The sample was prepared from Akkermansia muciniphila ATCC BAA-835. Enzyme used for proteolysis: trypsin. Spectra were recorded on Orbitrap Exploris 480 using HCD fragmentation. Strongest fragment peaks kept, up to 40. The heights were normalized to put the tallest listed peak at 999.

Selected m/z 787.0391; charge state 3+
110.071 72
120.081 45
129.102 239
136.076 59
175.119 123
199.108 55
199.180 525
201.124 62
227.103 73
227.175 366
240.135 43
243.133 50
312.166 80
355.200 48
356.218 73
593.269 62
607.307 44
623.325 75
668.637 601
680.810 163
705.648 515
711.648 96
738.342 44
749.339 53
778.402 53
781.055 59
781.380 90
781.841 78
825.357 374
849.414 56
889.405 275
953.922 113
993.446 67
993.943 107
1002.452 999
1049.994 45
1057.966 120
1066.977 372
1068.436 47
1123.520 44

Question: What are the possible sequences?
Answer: IIEPEKSSDLQMFCDRYER (prob. 0.99)

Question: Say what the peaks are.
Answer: y16(2+) (1002.452); y16(3+) (668.637); a2 (199.180); y13(2+) (825.357); y17(2+) (1066.977); b2 (227.175); y14(2+) (889.405); y10(2+) (680.810); y1 (175.119); y17-H2O(2+) (1057.966); y15(2+) (953.922); y16-NH3(2+) (993.943); y17(3+) (711.648); y4(2+) (312.166); y12(2+) (781.841); y4 (623.325); b3 (356.218); EP internal (227.103); y16-H2O(2+) (993.446); imm(Y) (136.076); EP-CO internal (199.108); IE internal (243.133); PEK internal (355.200); imm(F) (120.081); y18(2+) (1123.520)